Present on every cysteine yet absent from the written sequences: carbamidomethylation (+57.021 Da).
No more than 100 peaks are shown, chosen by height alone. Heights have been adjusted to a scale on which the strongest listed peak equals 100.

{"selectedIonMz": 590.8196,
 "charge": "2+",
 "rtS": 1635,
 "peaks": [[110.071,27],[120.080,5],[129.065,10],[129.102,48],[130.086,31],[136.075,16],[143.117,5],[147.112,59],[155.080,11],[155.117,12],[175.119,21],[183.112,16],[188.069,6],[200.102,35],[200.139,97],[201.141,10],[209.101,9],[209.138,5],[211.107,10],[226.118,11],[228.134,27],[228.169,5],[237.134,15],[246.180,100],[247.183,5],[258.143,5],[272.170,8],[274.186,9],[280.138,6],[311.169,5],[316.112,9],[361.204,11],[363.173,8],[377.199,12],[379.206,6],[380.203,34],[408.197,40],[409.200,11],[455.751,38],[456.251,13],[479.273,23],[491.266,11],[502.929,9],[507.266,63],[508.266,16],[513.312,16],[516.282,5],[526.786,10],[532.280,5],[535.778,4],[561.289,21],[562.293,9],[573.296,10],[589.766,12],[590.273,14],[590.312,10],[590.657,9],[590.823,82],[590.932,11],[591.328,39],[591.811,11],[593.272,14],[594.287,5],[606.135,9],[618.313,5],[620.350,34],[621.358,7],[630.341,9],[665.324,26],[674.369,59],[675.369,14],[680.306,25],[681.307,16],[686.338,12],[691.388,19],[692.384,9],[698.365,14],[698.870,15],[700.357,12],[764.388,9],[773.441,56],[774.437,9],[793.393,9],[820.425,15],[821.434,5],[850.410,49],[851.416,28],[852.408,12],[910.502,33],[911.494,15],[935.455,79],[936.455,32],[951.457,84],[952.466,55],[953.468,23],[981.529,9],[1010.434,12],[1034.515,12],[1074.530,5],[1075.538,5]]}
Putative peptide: GAAAHVIAEDVK
Estimated confidence: 0.99
Modifications: none
Formula: C51H85N15O17
Calculated monoisotopic mass: 1179.6248 Da
Share of listed intensity explained: 51%
Measured neutral mass: 1179.625 Da
Order not fixed by the main ion series: G1-A2
Assigned peaks: y2 246.180; b10 935.455; b6 507.266; y6 674.369; y1 147.112; y7 773.441; y1-H2O 129.102; b5 408.197; y8++ 455.751; b3 200.102; b7 620.350; a5 380.203; y8 910.502; b10 isotope 936.455; y1-NH3 130.086; immonium H 110.071; a6 479.273; y5 561.289; b8 691.388; b6 isotope 508.266; int(HV) 237.134; b9 820.425; y6 isotope 675.369; y8++ isotope 456.251; b11 1034.515; y3 361.204; b5 isotope 409.200; y9++ 491.266; y10++ 526.786; b2 129.065; y5 isotope 562.293; y9 981.529; int(AH) 209.101; int(AED) 316.112; b7 isotope 621.358; int(AAH) 280.138; int(AAHV) 379.206; y2-H2O 228.169; int(HV-CO) 209.138; y2 isotope 247.183; b9 isotope 821.434

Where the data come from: Sampled organism(s): Homo sapiens. Fragmentation was carried out by HCD.